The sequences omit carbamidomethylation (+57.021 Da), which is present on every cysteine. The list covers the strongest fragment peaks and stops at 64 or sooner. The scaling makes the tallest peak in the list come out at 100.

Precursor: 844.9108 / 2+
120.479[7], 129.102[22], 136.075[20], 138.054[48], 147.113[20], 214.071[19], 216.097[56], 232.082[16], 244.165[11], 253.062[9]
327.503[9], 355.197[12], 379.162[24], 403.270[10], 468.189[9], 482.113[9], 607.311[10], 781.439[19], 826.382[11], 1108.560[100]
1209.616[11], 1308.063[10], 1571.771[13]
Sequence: TNYTTPGSIFSFEPK
Certainty: secure
Theoretical neutral mass: 1687.8094 Da
Backbone bonds with an ion: 7 of 14
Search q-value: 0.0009
Source protein: prolyl oligopeptidase (SAMN05444388_101632, A0A1M5GZK3)
Position in protein: 398-412
Species: Flavobacterium johnsoniae
Measured neutral mass: 1687.807 Da
Termini: one end was not made by the enzyme
Peak annotations: 1108.560 y10 | 216.097 b2 | 379.162 b3 | 129.102 y1-H2O | 136.075 immonium Y | 147.113 y1 | 355.197 y3-H2O | 244.165 y2 | 1209.616 y11 | 607.311 y5

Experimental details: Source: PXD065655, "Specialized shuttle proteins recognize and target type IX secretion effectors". Origin (species): Flavobacterium johnsoniae. Sample details: strain: CJ1827 (streptomycin-resistant derivative of ATCC 17061); material: cell lysate; medium: Casitone Yeast Extract (CYE); extract: anti-GFP co-immunoprecipitation after DSSO cross-linking. Proteins were digested with trypsin. Instrument for these spectra: Q Exactive Plus. The software merged each recognised isotope cluster into one peak at charge 1.